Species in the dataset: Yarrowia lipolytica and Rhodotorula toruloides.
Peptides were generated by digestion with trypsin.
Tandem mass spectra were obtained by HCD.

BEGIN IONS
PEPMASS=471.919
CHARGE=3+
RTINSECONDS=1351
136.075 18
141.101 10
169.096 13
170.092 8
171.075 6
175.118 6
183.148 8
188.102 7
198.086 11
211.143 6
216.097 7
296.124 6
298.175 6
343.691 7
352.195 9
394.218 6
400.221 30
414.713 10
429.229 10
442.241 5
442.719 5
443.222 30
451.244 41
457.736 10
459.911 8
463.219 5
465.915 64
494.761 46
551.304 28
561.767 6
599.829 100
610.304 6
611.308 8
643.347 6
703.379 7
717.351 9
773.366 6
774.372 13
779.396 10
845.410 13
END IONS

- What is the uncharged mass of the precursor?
  In daltons, 1412.735, from (m/z − 1.00728) × 3.

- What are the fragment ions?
  - y11^2+, 599.829
- parent-H2O^3+, 465.915
- y9^2+, 494.761
- y8^2+, 451.244
- y11^3+, 400.221
- y10^2+, 551.304
- b2-H2O, 198.086
- y12^3+, 429.229
- y6^2+, 352.195
- internal PL-CO, 183.148
- b12-H2O^2+, 611.308
- b2, 216.097
- y6, 703.379
- a2, 188.102
- y12^2+, 643.347
- b3-NH3, 296.124
- internal SPL, 298.175
- y1, 175.118
- internal PL, 211.143
- y8-H2O^2+, 442.241

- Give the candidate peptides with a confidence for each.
  QSPLSPTPSSTRR - 99%